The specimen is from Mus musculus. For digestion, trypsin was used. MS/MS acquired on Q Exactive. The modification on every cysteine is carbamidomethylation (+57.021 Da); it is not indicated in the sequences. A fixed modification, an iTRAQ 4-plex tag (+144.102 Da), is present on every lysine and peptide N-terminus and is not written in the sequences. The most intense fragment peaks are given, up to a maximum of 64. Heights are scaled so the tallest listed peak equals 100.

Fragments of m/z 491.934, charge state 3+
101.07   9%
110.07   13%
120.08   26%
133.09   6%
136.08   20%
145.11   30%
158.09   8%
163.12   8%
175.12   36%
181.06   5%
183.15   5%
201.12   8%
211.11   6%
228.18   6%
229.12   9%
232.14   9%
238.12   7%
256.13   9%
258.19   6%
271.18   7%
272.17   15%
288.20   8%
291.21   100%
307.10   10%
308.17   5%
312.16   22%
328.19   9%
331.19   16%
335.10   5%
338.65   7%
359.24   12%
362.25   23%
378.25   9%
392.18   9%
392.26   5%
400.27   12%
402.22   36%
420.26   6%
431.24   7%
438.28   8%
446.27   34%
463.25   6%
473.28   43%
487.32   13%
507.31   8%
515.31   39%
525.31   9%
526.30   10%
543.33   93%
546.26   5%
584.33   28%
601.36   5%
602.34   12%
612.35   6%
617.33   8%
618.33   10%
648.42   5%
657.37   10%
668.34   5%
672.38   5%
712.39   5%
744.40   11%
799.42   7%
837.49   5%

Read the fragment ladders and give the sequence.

Taking the precursor at m/z 491.934 with its charge of 3+, we get a neutral mass of 1472.780 Da.

y series, C-terminal residue first, counted from water plus a proton (19.018):
y1 175.12: +156.10 = R
y2 288.20: +113.08 = L/I
y3 359.24: +71.04 = A
y4 446.27: +87.03 = S
y5 543.33: +97.06 = P
y6 657.37: +114.04 = N
y7 744.40: +87.03 = S
Remaining mass between the last y ion and MH+: 729.39 = a gap, left open

Starting from a proton (1.007), the b series reads from the N-terminus:
b1 331.19: +330.18 = W with the terminal +144.10
b2 402.22: +71.03 = A
b3 515.31: +113.09 = L/I
b4 602.34: +87.03 = S

Across the two ladders, b 602.34 to the complement of y 744.40: 128.05 = Q

The peptide comes out as WALSQSNPSALR, calculated mass 1472.786 Da. Caveat: nothing in these steps tells L from I.

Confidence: 99%
Annotation: 543.33 [y5], 515.31 [b3], 402.22 [b2], 175.12 [y1], 446.27 [y4], 145.11 [tag ion], 584.33 [b4-H2O], 331.19 [b1], 272.17 [y5 2+], 487.32 [a3], 359.24 [y3], 602.34 [b4], 744.40 [y7], 526.30 [y5-NH3], 657.37 [y6], 525.31 [y5-H2O], 101.07 [imm Q], 256.13 [internal PSA], 158.09 [y1-NH3], 288.20 [y2], 201.12 [internal LS], 238.12 [internal PSA-H2O], 271.18 [y2-NH3], 799.42 [b6-H2O], 712.39 [b5-H2O]